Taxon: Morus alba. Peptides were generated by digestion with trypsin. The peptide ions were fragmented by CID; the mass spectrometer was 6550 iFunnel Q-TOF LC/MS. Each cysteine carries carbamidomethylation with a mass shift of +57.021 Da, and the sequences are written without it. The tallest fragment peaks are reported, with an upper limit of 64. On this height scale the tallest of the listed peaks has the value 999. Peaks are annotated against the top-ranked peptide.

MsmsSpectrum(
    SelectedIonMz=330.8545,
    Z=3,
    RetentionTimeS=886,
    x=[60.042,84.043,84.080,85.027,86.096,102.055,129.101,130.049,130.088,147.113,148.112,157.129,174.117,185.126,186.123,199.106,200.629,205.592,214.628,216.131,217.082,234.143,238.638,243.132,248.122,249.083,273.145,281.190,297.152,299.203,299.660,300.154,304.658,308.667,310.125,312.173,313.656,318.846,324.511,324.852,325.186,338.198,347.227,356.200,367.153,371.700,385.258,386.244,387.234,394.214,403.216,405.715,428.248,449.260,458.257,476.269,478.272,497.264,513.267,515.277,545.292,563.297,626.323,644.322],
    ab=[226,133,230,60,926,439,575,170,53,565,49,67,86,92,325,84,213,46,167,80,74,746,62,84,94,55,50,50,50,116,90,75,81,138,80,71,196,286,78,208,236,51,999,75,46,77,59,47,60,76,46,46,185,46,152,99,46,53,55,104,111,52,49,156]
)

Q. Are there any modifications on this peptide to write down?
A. No modifications to list.

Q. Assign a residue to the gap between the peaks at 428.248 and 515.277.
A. Between the peaks lies a gap of 87.029, matching serine (S), for which the residue mass is 87.032.

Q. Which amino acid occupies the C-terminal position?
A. That is lysine (K).

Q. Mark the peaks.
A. {"147.11": "y1", "234.14": "y2", "347.23": "y3", "174.12": "y3²⁺", "476.27": "y4", "238.64": "y4²⁺", "563.30": "y5", "403.22": "y7²⁺", "186.12": "b2", "299.20": "b3", "428.25": "b4", "214.63": "b4²⁺", "515.28": "b5", "644.32": "b6", "129.10": "y1-H2O", "130.09": "y1-NH3", "216.13": "y2-H2O", "458.26": "y4-H2O", "545.29": "y5-H2O", "273.15": "y5-H2O²⁺", "394.21": "y7-H2O²⁺", "497.26": "b5-H2O", "313.66": "b6-H2O²⁺", "324.85": "parent-H2O³⁺", "217.08": "int(ES)", "243.13": "int(IE)", "84.04": "imm. E-H2O", "84.08": "imm. K-NH3", "86.10": "imm. L/I", "102.06": "imm. E", "325.19": "parent-H2O³⁺+i"}

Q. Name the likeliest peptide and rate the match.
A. GKIESELSK
Confidence: 99%
Competing matches: none

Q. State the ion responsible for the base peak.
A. Peak at m/z 347.227, assigned y3: the last 3 residues (LSK), charge 1+.

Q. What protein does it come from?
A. 14-3-3 protein 4 (L484_008661, W9RXJ7, Morus notabilis), residues 192 to 200.

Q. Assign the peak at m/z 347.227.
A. m/z 347.227, ion y3, the last 3 residues (LSK), charge 1+.